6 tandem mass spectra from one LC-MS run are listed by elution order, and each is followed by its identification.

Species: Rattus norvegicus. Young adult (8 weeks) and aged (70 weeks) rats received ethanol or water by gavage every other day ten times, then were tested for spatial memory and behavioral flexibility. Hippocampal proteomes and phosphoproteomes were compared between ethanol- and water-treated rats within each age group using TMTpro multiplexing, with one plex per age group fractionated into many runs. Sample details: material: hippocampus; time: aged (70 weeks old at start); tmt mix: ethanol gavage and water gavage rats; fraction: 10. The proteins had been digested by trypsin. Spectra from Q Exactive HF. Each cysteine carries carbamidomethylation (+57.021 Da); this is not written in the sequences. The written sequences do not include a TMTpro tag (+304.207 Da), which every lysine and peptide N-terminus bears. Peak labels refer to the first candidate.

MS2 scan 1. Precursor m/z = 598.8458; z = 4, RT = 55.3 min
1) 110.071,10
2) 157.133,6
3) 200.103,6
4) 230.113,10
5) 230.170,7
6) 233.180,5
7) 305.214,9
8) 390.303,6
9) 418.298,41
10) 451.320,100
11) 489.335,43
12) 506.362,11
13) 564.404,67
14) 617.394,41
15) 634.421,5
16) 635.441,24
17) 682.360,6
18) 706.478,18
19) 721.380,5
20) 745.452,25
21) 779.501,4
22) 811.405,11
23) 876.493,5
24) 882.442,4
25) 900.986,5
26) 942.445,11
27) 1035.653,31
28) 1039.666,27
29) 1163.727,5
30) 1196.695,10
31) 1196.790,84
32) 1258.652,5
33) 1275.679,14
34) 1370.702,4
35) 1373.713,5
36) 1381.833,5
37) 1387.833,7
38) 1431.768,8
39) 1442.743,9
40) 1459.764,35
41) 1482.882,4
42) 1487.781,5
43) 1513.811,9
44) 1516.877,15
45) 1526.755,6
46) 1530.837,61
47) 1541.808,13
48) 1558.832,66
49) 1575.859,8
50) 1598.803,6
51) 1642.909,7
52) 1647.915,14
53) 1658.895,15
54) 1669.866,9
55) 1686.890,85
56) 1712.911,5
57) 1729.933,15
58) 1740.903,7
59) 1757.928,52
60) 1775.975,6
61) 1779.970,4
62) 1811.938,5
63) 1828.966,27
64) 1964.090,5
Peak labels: {"451.320": "y1+", "564.404": "y2+", "635.441": "y3+", "706.478": "y4+", "1387.833": "y10+", "1516.877": "y11+", "1647.915": "y12+", "1775.975": "y13+", "418.298": "b1+", "489.335": "b2+", "617.394": "b3+", "745.452": "b4+", "876.493": "b5+", "1275.679": "b8+", "1459.764": "b10+", "1558.832": "b11+", "1686.890": "b12+", "1757.928": "b13+", "1828.966": "b14+", "1258.652": "b8-NH3+", "1442.743": "b10-NH3+", "721.380": "b10-H2O++", "1541.808": "b11-NH3+", "1669.866": "b12-NH3+", "1740.903": "b13-NH3+", "1811.938": "b14-NH3+", "390.303": "a1+", "1431.768": "a10+", "1530.837": "a11+", "1658.895": "a12+", "1729.933": "a13+", "200.103": "internal AQ", "305.214": "intact tag"}
Candidate: LAQQMENRPSVQAALK (prob. 99%)
Monoisotopic mass: 2391.3553 Da
Precursor mass error: -0.5 ppm

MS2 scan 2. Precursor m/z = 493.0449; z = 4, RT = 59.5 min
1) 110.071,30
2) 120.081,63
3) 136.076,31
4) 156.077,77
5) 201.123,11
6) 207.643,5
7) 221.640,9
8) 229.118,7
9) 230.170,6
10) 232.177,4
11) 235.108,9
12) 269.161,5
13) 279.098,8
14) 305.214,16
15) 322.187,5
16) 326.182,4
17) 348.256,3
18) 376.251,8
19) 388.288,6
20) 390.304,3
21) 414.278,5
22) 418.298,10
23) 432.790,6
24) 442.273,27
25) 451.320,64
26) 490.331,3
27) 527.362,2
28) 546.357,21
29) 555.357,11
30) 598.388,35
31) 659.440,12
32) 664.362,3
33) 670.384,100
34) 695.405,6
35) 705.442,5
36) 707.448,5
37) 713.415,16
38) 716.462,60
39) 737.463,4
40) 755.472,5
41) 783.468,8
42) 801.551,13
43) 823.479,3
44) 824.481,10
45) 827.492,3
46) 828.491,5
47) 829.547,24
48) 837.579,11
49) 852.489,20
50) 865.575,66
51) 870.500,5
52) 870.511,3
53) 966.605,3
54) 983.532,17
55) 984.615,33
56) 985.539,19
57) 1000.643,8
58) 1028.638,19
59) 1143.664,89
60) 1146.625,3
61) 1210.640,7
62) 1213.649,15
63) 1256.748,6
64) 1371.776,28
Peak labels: {"451.320": "y1+", "598.388": "y2+", "713.415": "y3+", "376.251": "b1+", "865.575": "b3+", "1028.638": "b4+", "1143.664": "b5+", "1256.748": "b6+", "1371.776": "b7+", "695.405": "y3-H2O+", "348.256": "a1+", "837.579": "a3+", "1000.643": "a4+", "824.481": "internal KYDL", "120.081": "imm. F", "136.076": "imm. Y", "305.214": "intact tag"}
Candidate: AGKYDLDFK (prob. 99%)
Monoisotopic mass: 1968.1502 Da
Precursor mass error: +0.1 ppm

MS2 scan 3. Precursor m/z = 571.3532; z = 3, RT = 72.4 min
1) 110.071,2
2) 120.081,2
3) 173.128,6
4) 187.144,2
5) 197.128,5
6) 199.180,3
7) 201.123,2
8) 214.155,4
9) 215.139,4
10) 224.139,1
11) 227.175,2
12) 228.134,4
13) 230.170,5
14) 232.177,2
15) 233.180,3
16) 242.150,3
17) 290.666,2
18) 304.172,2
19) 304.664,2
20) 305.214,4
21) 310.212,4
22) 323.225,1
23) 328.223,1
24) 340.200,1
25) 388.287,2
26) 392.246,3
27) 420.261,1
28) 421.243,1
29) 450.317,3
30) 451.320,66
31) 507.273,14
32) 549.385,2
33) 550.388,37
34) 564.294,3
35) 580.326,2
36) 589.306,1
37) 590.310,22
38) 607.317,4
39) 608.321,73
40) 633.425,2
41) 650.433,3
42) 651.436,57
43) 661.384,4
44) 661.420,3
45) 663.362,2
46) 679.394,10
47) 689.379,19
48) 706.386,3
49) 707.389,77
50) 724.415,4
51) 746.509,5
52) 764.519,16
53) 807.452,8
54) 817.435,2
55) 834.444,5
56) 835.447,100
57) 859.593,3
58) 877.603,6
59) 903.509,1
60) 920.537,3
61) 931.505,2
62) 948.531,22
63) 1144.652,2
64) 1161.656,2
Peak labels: {"451.320": "y1+", "550.388": "y2+", "651.436": "y3+", "764.519": "y4+", "877.603": "y5+", "392.246": "b1+", "507.273": "b2+", "608.321": "b3+", "707.389": "b4+", "835.447": "b5+", "948.531": "b6+", "633.425": "y3-H2O+", "746.509": "y4-H2O+", "859.593": "y5-H2O+", "590.310": "b3-H2O+", "689.379": "b4-H2O+", "817.435": "b5-H2O+", "931.505": "b6-NH3+", "1144.652": "b8-H2O+", "580.326": "a3+", "679.394": "a4+", "807.452": "a5+", "920.537": "a6+", "173.128": "internal TV-CO", "187.144": "internal LT-CO", "197.128": "internal LT-H2O", "199.180": "internal LL-CO", "201.123": "internal TV", "214.155": "internal QL-CO", "215.139": "internal LT", "227.175": "internal LL", "228.134": "internal VQ", "242.150": "internal QL", "310.212": "internal LLT-H2O", "328.223": "internal LLT", "305.214": "intact tag"}
Candidate: SDTVQLLTVK (prob. 99%)
Monoisotopic mass: 1711.0377 Da
Precursor mass error: +0.1 ppm
Protein's organism: Rattus norvegicus

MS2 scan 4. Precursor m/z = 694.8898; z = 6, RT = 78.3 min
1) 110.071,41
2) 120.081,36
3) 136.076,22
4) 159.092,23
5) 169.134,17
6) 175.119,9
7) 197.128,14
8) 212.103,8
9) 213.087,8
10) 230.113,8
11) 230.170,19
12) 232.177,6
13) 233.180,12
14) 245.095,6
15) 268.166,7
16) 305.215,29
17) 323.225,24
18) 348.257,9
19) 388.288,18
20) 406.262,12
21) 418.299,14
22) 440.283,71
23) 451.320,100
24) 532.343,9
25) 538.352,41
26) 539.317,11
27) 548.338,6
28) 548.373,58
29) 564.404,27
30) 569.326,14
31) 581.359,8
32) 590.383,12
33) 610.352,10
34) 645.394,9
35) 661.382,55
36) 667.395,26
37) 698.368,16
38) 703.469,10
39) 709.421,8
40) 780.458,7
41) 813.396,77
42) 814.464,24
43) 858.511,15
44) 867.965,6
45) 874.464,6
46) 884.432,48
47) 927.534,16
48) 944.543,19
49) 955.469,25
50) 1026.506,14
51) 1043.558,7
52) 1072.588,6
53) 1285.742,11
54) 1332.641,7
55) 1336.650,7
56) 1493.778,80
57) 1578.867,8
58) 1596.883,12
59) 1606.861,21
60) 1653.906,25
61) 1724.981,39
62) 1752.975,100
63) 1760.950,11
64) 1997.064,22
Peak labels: {"451.320": "y1+", "564.404": "y2+", "590.383": "b3+", "703.469": "b4+", "1596.883": "b12+", "1653.906": "b13+", "1752.975": "b14+", "1997.064": "b16+", "1578.867": "b12-H2O+", "1606.861": "b24-H2O++", "1724.981": "a14+", "268.166": "internal PVA", "110.071": "imm. H", "136.076": "imm. Y", "305.215": "intact tag"}
Candidate: SVVLMSHLGRPDGVPM(ox)PDKYSLEPVAAELK (prob. 85%)
Monoisotopic mass: 4163.2944 Da
Precursor mass error: +0.2 ppm
Protein's organism: Rattus norvegicus

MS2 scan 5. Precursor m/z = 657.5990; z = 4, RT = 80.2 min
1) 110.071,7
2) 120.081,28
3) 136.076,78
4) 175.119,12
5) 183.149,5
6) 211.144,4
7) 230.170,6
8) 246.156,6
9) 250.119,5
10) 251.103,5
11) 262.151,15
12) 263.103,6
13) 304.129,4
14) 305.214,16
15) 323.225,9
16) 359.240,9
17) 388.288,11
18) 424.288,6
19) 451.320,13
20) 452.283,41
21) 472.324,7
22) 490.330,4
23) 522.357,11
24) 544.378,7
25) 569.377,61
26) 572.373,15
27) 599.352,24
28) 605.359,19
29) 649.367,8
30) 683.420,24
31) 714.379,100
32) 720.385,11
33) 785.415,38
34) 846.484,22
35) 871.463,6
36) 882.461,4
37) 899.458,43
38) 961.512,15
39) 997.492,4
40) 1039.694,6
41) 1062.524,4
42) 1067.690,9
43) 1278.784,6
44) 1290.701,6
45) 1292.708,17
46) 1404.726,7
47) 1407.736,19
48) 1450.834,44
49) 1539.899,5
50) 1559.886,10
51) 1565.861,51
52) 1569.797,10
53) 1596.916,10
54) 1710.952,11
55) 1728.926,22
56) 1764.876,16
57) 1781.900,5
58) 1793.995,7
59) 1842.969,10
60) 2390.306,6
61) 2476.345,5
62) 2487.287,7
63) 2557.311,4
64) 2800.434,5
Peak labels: {"175.119": "y1+", "246.156": "y2+", "359.240": "y3+", "472.324": "y4+", "569.377": "y5+", "683.420": "y6+", "846.484": "y7+", "961.512": "y8+", "1450.834": "y10+", "1565.861": "y11+", "1728.926": "y12+", "1842.969": "y13+", "452.283": "b1+", "599.352": "b2+", "714.379": "b3+", "785.415": "b4+", "899.458": "b5+", "1062.524": "b6+", "1781.900": "b10+", "1764.876": "b10-NH3+", "424.288": "a1+", "871.463": "a5+", "183.149": "internal PL-CO", "211.144": "internal PL", "263.103": "internal FD", "490.330": "internal GK", "605.359": "internal DGK", "720.385": "internal DGKD", "120.081": "imm. F", "136.076": "imm. Y", "305.214": "intact tag"}
Candidate: FFDANYDGKDYNPLLAR (prob. 99%)
Monoisotopic mass: 2626.3677 Da
Precursor mass error: -0.3 ppm
Protein's organism: Rattus norvegicus

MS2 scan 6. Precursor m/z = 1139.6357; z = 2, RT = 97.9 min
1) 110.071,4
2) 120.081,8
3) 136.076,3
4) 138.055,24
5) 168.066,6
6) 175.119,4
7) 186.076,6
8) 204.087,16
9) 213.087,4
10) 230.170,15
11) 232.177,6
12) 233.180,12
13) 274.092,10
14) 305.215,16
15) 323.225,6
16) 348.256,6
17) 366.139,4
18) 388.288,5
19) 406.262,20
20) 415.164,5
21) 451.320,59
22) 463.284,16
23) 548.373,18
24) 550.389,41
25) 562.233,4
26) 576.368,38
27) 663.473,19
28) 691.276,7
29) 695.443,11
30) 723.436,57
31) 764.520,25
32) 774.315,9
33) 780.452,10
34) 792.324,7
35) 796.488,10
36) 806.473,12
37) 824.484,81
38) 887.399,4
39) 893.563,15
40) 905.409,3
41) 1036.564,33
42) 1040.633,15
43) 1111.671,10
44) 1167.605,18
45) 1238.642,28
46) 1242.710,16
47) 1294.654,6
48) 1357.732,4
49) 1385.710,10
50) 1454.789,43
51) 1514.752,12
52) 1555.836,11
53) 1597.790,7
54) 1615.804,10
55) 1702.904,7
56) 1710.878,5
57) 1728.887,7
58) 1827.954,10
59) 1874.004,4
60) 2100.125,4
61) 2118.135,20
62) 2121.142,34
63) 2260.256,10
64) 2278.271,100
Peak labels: {"451.320": "y1+", "550.389": "y2+", "663.473": "y3+", "764.520": "y4+", "893.563": "y5+", "1040.633": "y6+", "1111.671": "y7+", "1242.710": "y8+", "1357.732": "y9+", "1454.789": "y10+", "1555.836": "y11+", "1702.904": "y12+", "406.262": "b1+", "463.284": "b2+", "576.368": "b3+", "723.436": "b4+", "824.484": "b5+", "1036.564": "b7+", "1167.605": "b8+", "1238.642": "b9+", "1385.710": "b10+", "1514.752": "b11+", "1615.804": "b12+", "1728.887": "b13+", "1827.954": "b14+", "806.473": "b5-H2O+", "1597.790": "b12-H2O+", "1710.878": "b13-H2O+", "548.373": "a3+", "695.443": "a4+", "796.488": "a5+", "2278.271": "p+", "213.087": "internal PD", "415.164": "internal PDMA", "562.233": "internal PDMAF", "691.276": "internal PDMAFE", "120.081": "imm. F", "305.215": "intact tag"}
Candidate: TGLFTPDMAFETIVK (prob. 99%)
Monoisotopic mass: 2277.2576 Da
Precursor mass error: -0.3 ppm
Protein's organism: Rattus norvegicus